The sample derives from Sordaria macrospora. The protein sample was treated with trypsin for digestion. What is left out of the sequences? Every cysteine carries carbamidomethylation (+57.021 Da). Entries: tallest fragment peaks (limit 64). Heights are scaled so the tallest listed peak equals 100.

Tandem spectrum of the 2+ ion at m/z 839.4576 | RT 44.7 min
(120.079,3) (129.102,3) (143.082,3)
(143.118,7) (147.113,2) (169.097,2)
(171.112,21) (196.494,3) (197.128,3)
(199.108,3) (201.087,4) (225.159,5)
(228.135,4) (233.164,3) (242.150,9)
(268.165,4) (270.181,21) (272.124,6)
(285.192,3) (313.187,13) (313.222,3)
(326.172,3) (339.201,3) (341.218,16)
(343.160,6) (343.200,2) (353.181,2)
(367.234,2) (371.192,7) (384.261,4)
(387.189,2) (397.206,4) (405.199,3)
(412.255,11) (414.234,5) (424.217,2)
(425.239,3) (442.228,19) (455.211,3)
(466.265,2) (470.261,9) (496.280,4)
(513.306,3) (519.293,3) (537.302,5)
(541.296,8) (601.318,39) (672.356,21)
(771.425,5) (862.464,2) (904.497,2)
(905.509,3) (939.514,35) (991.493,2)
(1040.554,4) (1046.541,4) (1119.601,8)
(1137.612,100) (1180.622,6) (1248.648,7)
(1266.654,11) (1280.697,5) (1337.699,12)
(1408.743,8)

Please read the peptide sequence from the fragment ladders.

The 2+ precursor ion, m/z 839.4576, has neutral mass 1676.901 Da.

y ladder (C-terminus first), start = water + proton (19.018):
y1 147.113: +128.095 = K
y3 405.199: +258.086 = possibly E + E
y5 601.318: +196.119 = possibly P + V
y6 672.356: +71.038 = A
y7 771.425: +99.069 = V
y9 939.514: +168.089 = possibly A + P
y10 1040.554: +101.040 = T
y11 1137.612: +97.058 = P
y12 1266.654: +129.042 = E
y13 1337.699: +71.045 = A
y14 1408.743: +71.044 = A
Subtract the last y ion from the whole peptide (MH+): 269.16 = a gap (residues unknown)

Here is the b series, read from the N-terminus and starting from a proton (1.007):
b2 171.112: +170.105 = possibly A + V, or G + L/I
b3 270.181: +99.069 = V
b4 341.218: +71.037 = A
b5 412.255: +71.037 = A
b6 541.296: +129.041 = E

From these steps alone: (170.105 Da)VAAEPT(168.089 Da)VA(196.119 Da)(258.086 Da)K.

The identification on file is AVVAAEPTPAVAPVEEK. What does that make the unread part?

170.105 Da is AV, whose residues add up to 170.106.
168.089 Da is PA, whose residues add up to 168.090.
196.119 Da is PV, whose residues add up to 196.121.
258.086 Da is EE, whose residues add up to 258.085.
Its calculated mass is 1676.899 Da, and the precursor gives 1676.901.

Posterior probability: 99%
Assigned peaks: 129.10 (y1-H2O) | 143.08 (internal AA) | 143.12 (a2) | 147.11 (y1) | 169.10 (internal PA) | 171.11 (b2) | 197.13 (internal PV) | 199.11 (internal PT) | 201.09 (internal AE) | 242.15 (internal VAA) | 268.17 (internal PAV) | 270.18 (b3) | 272.12 (internal AAE) | 313.22 (a4) | 326.17 (internal PVE) | 339.20 (internal PAVA) | 341.22 (b4) | 367.23 (internal VAPV) | 371.19 (internal VAAE) | 384.26 (a5) | 387.19 (y3-H2O) | 397.21 (internal APVE) | 405.20 (y3) | 412.26 (b5) | 455.21 (internal PVEE) | 466.27 (internal PTPAV) | 470.26 (y9++) | 513.31 (a6) | 537.30 (internal PTPAVA) | 541.30 (b6) | 601.32 (y5) | 672.36 (y6) | 771.43 (y7) | 939.51 (y9) | 1040.55 (y10) | 1119.60 (y11-H2O) | 1137.61 (y11) | 1248.65 (y12-H2O) | 1266.65 (y12) | 1337.70 (y13) | 1408.74 (y14)